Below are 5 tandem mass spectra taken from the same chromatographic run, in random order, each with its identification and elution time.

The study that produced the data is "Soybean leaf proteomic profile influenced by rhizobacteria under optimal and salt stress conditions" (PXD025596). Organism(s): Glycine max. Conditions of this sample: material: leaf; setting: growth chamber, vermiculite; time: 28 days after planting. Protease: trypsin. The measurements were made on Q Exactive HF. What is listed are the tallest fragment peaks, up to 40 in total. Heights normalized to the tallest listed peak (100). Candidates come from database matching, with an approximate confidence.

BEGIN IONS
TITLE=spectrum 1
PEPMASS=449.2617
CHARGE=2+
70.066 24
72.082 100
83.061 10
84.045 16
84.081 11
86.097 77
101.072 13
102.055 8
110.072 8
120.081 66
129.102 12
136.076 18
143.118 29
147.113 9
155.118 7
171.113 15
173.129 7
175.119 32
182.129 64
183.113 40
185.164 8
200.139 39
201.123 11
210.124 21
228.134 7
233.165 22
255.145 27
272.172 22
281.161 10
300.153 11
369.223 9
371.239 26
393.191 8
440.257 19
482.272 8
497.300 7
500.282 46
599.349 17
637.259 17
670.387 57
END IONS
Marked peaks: 175.119: y1 +R, 272.172: y2 +P, 371.239: y3 +V, 500.282: y4 +E, 599.349: y5 +V, 670.387: y6 +A, 228.134: b2 +QV, 255.145: y2-NH3, 482.272: y4-H2O, 210.124: b2-H2O, 281.161: b3-H2O, 101.072: a1, 200.139: a2, 440.257: prec-H2O^2, 143.118: internal-VA-CO, 171.113: internal-VA, 300.153: internal-AVE, 70.066: imm P, 72.082: imm V, 84.045: imm E-H2O, 102.055: imm E
First choice: QVAVEVPR
Chance of being right: 0.99
RT: 59.6 min

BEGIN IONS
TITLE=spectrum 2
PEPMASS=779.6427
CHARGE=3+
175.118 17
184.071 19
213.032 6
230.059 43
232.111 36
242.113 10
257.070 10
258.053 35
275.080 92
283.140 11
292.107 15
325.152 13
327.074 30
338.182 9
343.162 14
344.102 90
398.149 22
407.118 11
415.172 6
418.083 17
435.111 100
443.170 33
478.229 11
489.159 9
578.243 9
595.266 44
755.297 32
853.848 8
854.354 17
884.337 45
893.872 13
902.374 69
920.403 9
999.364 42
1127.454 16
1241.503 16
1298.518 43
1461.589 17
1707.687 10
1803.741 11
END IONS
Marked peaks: 175.118: y1 +R, 338.182: y2 +Y, 595.266: y4 +PC[Carbamidomethyl], 755.297: y5 +C[Carbamidomethyl], 884.337: y6 +E, 999.364: y7 +D, 1127.454: y8 +K, 1241.503: y9 +N, 1298.518: y10 +G, 1461.589: y11 +Y, 853.848: y14^2 +SGT, 1803.741: y15 +P, 902.374: y15^2, 275.080: b2 +C[Carbamidomethyl]N, 435.111: b3 +C[Carbamidomethyl], 578.243: y4-NH3, 257.070: b2-H2O, 258.053: b2-NH3, 418.083: b3-NH3, 407.118: a3, 242.113: internal-PSG, 343.162: internal-PSGT
First choice: C[Carbamidomethyl]NC[Carbamidomethyl]VPSGTYGNKDEC[Carbamidomethyl]PC[Carbamidomethyl]YR
Chance of being right: 0.99
RT: 57.1 min

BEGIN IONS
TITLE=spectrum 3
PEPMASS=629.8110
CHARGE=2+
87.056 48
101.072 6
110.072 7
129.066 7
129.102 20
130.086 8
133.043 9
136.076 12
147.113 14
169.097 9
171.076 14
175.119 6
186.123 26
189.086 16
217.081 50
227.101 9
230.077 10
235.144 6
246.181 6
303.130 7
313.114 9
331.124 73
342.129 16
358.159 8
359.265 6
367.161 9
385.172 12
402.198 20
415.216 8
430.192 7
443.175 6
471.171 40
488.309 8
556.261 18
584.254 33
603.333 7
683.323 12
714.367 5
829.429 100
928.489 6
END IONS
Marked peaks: 147.113: y1 +K, 246.181: y2 +V, 359.265: y3 +I, 488.309: y4 +E, 603.333: y5 +D, 829.429: y7 +PE, 415.216: y7^2, 928.489: y8 +V, 217.081: b2 +TD, 331.124: b3 +N, 430.192: b4 +V, 129.102: y1-H2O, 130.086: y1-NH3, 714.367: y6-H2O, 313.114: b3-H2O, 189.086: a2, 303.130: a3, 402.198: a4, 227.101: internal-PE, 230.077: internal-DN, 342.129: internal-PED, 358.159: internal-DEI, 471.171: internal-PEDE, 584.254: internal-PEDEI, 683.323: internal-PEDEIV, 87.056: imm N
First choice: TDNVPEDEIVK
Chance of being right: 0.99
RT: 62.0 min

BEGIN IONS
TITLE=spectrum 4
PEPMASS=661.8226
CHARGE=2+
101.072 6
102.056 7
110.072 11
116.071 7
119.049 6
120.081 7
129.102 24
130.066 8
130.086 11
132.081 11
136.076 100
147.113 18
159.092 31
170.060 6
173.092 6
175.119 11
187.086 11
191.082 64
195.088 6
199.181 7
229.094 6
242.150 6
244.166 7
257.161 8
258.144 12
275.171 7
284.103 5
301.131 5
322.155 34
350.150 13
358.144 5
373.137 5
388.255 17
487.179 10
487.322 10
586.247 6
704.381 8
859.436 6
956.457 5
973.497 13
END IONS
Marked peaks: 147.113: y1 +K, 275.171: y2 +Q, 388.255: y3 +L, 487.322: y4 +V, 973.497: y8, 350.150: b2 +YW, 129.102: y1-H2O, 130.086: y1-NH3, 257.161: y2-H2O, 258.144: y2-NH3, 956.457: y8-NH3, 322.155: a2, 229.094: internal-NN, 242.150: internal-LQ, 301.131: internal-WN, 373.137: internal-NEE, 487.179: internal-NNEE, 101.072: imm Q, 102.056: imm E, 136.076: imm Y, 159.092: imm W
First choice: YWNNEEVLQK
Chance of being right: 0.99
RT: 71.5 min

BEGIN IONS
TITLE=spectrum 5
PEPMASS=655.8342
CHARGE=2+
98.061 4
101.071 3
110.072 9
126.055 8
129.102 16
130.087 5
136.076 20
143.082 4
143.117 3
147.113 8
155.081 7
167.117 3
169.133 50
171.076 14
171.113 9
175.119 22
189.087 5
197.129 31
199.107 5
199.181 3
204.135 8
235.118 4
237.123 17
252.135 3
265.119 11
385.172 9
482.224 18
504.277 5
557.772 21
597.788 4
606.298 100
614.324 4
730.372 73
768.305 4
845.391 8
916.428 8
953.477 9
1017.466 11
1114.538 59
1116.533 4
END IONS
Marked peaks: 175.119: y1 +R, 504.277: y4 +SLE, 730.372: y6 +PE, 916.428: y8 +AD, 1114.538: y10 +PT, 557.772: y10^2, 606.298: y11^2 +P, 197.129: b2 +VP, 597.788: y11-NH3^2, 169.133: a2, 171.113: internal-PT-CO, 199.107: internal-PT, 385.172: internal-PTAD, 482.224: internal-PPTAD
First choice: VPPTADPESLER
Chance of being right: 0.99
RT: 61.9 min